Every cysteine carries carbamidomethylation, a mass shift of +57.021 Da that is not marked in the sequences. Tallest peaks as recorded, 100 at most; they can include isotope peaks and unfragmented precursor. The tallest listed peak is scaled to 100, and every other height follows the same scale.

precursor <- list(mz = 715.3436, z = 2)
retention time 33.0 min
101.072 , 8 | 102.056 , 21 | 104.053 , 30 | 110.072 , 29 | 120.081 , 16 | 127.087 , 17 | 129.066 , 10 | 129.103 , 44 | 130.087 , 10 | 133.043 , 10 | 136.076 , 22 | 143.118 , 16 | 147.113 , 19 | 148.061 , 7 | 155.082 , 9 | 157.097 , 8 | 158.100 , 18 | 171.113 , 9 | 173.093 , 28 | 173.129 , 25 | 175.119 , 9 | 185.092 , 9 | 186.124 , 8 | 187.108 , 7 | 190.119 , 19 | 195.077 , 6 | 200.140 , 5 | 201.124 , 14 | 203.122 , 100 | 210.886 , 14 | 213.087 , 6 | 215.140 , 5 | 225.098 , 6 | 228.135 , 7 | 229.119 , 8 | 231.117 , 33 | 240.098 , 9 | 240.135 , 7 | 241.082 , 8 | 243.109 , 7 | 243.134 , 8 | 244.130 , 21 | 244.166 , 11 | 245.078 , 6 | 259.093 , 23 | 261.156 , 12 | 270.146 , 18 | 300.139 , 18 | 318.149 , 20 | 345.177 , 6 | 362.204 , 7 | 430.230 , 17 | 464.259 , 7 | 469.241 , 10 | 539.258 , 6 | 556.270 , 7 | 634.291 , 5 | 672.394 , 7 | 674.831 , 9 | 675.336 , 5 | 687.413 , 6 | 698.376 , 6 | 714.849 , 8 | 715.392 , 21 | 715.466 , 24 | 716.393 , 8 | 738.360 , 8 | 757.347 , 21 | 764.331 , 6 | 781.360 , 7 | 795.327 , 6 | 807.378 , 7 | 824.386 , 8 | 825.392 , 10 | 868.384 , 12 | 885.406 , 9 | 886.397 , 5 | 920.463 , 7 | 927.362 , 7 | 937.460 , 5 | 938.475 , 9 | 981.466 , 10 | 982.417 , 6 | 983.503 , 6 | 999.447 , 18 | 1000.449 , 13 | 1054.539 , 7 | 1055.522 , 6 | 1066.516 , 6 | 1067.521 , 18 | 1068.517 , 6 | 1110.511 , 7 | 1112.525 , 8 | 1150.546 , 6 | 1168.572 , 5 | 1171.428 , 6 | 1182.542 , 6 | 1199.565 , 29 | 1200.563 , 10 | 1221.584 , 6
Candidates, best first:
  MVSLNQSNSHLEA [99%]
Molecular formula: C58H96N18O22S; Monoisotopic mass: 1428.6667 Da; Precursor error: +4.1 ppm; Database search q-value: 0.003; Cleavage: one end was not made by the enzyme; Stretches of unproven order: M1-V2, S7-N8, H10-A13
What each peak is: 469.24: y4 | 556.27: y5 | 757.35: y7 | 885.41: y8 | 999.45: y9 | 1112.53: y10 | 1199.57: y11 | 231.12: b2 | 318.15: b3 | 868.38: y8-NH3 | 982.42: y9-NH3 | 1182.54: y11-NH3 | 300.14: b3-H2O | 203.12: a2 | 101.07: Imm-Q | 102.06: Imm-E | 104.05: Imm-M | 110.07: Imm-H | 1000.45: y9 13C | 1200.56: y11 13C

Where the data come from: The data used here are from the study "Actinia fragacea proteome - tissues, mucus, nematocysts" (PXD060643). Species of origin: Actinia fragacea. The sample was digested using trypsin. Data were collected with HCD fragmentation on Q Exactive HF.